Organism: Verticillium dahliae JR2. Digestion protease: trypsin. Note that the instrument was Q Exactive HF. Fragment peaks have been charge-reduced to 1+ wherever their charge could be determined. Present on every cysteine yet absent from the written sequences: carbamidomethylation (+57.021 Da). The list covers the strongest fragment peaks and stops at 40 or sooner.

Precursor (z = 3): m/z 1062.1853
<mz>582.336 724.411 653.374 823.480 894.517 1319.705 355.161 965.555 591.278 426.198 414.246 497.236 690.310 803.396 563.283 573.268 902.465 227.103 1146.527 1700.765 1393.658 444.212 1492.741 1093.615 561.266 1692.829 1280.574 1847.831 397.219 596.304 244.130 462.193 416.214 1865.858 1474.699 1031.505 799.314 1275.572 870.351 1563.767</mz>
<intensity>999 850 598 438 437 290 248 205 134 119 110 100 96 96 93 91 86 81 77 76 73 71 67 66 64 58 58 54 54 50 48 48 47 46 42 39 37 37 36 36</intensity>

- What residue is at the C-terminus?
  It is arginine (R).

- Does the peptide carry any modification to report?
  The answer is no.

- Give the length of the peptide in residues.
  The peptide is 31 residues long.

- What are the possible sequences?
  GESGLFPSNYVELVEDEPEQAAVAAPAPAAR, probability 99%

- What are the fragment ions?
  227.103 int EP; 355.161 int PEQ; 397.219 y4-NH3; 414.246 y4; 416.214 a5; 426.198 b5-H2O; 444.212 b5; 497.236 int PEQAA; 561.266 int PSNYV; 563.283 a6; 573.268 b6-H2O; 582.336 y6; 591.278 b6; 596.304 int PEQAAV; 653.374 y7; 690.310 int PSNYVE; 724.411 y8; 823.480 y9; 894.517 y10; 965.555 y11; 1093.615 y12; 1280.574 b12; 1319.705 y14; 1393.658 b13; 1492.741 b14; 1563.767 y16; 1692.829 y17; 1847.831 b17-H2O; 1865.858 b17

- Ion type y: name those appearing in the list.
  y4, y6, y7, y8, y9, y10, y11, y12, y14, y16 and y17.

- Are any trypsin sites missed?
  Zero.